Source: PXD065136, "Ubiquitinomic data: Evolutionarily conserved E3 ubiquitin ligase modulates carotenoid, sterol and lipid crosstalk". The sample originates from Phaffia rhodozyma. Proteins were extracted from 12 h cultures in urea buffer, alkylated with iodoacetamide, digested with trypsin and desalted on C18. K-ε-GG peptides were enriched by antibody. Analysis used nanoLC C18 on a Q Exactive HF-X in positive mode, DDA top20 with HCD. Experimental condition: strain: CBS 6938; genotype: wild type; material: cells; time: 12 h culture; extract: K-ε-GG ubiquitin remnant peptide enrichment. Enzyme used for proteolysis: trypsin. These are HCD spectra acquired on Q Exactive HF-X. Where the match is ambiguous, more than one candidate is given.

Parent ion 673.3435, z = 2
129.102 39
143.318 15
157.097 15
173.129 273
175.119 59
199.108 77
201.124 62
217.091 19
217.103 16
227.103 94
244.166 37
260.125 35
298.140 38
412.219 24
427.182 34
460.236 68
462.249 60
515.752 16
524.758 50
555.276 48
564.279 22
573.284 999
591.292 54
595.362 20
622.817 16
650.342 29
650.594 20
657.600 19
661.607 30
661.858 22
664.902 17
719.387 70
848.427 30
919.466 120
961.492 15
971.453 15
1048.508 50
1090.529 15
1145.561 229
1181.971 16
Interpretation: TVPEAEKEGMVR (0.99)
Modified residues: none; Molecular formula: C56H96N16O20S; Calculated mass: 1344.6708 Da; Precursor error: +1.3 ppm; Intensity explained: 86%; Source protein: 2-methoxy-6-polyprenyl-1,4-benzoquinol methylase, mitochondrial (COQ5, A0A0F7SMK3); Protein positions: 72-83; Organism: Phaffia rhodozyma; Order taken from the database: G9-V11
Fragment annotation: {"y10++": 573.284, "a2": 173.129, "y10": 1145.561, "y8": 919.466, "internal PE": 227.103, "internal PE-CO": 199.108, "y6": 719.387, "y8++": 460.236, "b2": 201.124, "y4": 462.249, "y1": 175.119, "y5": 591.292, "y9": 1048.508, "y9++": 524.758, "internal PEAEK": 555.276, "internal PEA": 298.140, "internal PEAE": 427.182, "y7": 848.427, "y10-H2O++": 564.279, "y11++": 622.817, "y9-H2O++": 515.752}